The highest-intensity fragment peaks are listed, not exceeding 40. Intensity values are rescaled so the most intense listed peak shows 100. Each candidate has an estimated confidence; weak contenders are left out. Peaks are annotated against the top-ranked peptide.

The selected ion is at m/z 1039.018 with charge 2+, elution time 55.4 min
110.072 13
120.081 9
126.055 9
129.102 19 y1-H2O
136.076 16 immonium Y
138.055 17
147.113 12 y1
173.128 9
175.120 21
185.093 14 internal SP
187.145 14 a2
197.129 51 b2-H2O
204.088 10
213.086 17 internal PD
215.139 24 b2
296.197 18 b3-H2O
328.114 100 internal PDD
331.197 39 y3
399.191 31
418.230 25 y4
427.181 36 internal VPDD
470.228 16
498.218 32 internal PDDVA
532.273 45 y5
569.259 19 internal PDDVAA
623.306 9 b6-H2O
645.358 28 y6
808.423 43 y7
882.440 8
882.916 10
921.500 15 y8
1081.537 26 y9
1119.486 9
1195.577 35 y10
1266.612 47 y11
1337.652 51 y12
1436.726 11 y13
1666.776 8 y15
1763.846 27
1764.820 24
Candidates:
1) LTVPDDVAANC(cam)IYINSPSK (99%)
Modifications: carbamidomethylation on C11; Formula: C90H145N23O31S; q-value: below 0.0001; Protein: Dimethylarginine dimethylaminohydrolase 1 (DDAH1, G1SNI4); Protein's organism: Oryctolagus cuniculus; Neutral mass: 2076.021 Da

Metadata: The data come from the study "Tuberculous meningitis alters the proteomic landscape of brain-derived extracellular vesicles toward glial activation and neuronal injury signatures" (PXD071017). Origin (species): Oryctolagus cuniculus. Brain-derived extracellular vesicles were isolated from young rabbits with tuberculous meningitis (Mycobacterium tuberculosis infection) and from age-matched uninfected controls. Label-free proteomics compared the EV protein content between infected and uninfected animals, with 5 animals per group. Proteolytic enzyme: trypsin. Measured on Orbitrap Exploris 240.